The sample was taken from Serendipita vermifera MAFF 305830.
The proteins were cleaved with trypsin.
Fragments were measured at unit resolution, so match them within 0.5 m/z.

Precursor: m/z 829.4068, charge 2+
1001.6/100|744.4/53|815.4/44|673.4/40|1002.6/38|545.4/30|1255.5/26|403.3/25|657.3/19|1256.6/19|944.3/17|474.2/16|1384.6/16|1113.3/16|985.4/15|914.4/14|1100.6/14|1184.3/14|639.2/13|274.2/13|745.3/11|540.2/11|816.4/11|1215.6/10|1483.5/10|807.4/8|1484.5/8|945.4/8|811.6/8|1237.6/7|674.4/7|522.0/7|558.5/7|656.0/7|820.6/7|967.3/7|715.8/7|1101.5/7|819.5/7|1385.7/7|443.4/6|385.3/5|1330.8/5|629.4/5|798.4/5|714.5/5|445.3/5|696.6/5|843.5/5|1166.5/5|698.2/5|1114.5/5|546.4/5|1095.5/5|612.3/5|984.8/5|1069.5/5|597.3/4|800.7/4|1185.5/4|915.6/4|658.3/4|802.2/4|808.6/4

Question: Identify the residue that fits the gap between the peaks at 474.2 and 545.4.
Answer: Peak-to-peak difference 71.2; matches alanine (A), residue mass 71.0.

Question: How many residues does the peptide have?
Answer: 16 residues in total.

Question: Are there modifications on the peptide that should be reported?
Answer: No, nothing to report.

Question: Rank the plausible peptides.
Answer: LDVDDVGEAAQAAEVR
Probability correct: 99%
Other contenders: none close

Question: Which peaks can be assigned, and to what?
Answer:
274.2,y2
385.3,y3-18
403.3,y3
474.2,y4
540.2,b5-18
545.4,y5
546.4,y5 M+1
629.4,a6
639.2,b6-18
657.3,b6
658.3,b6 M+1
673.4,y6
674.4,y6 M+1
744.4,y7
745.3,y7 M+1
798.4,y8-17
815.4,y8
816.4,y8 M+1
914.4,b9
915.6,b9 M+1
944.3,y9
945.4,y9 M+1
967.3,b10-18
985.4,b10
1001.6,y10
1002.6,y10 M+1
1095.5,b11-18
1100.6,y11
1101.5,y11 M+1
1113.3,b11
1166.5,b12-18
1184.3,b12
1185.5,b12 M+1
1215.6,y12
1237.6,b13-18
1255.5,b13
1256.6,b13 M+1
1330.8,y13
1384.6,b14
1385.7,b14 M+1
1483.5,b15
1484.5,b15 M+1